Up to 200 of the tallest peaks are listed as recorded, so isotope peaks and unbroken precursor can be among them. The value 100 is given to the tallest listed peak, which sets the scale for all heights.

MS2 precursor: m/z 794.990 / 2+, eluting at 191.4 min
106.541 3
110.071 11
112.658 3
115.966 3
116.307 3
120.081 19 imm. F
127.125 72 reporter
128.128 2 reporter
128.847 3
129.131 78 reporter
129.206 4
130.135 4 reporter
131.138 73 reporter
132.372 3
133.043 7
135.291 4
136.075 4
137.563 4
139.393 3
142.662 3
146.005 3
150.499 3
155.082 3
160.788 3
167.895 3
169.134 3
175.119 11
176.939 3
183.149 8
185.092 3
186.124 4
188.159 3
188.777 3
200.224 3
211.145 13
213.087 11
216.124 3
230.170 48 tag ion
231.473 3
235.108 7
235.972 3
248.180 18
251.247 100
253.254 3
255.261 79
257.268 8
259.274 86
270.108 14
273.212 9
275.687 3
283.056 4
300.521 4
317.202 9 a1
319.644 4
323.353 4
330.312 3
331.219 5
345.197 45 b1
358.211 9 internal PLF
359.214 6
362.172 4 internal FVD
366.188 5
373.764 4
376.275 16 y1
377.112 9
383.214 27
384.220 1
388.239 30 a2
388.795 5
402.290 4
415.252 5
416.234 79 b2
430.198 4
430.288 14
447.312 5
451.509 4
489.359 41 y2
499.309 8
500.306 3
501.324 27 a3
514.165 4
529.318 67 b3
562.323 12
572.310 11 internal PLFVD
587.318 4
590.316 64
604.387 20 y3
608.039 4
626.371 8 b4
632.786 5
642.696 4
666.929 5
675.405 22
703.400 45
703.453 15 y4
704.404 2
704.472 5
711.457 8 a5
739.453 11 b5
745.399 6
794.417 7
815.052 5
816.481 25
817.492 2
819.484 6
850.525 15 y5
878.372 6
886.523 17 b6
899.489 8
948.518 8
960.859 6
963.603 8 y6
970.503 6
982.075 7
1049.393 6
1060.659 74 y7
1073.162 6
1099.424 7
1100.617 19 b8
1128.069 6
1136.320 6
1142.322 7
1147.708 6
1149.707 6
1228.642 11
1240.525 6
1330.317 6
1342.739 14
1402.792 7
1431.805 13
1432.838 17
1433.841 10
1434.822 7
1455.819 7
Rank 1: (tmt)-DALPLFVDLK(tmt)
Est. probability: 0.99
PTMs: a TMT 6/10/11-plex tag on the N-terminus and a TMT 6/10/11-plex tag on K10
Calculated mass: 1587.9642 Da
Precursor neutral mass: 1587.965 Da

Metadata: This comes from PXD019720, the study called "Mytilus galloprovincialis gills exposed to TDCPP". The sample was obtained from Mytilus galloprovincialis. The sample: run type: fraction series; material: gills; mixed conditions: control, solvent control (acetone) and TDCPP 10 µg/L at 7 and 28 days; extract: high pH reversed-phase peptide fraction; fraction: fraction 6. The protease here was trypsin. The mass spectrometer was LTQ Orbitrap Elite.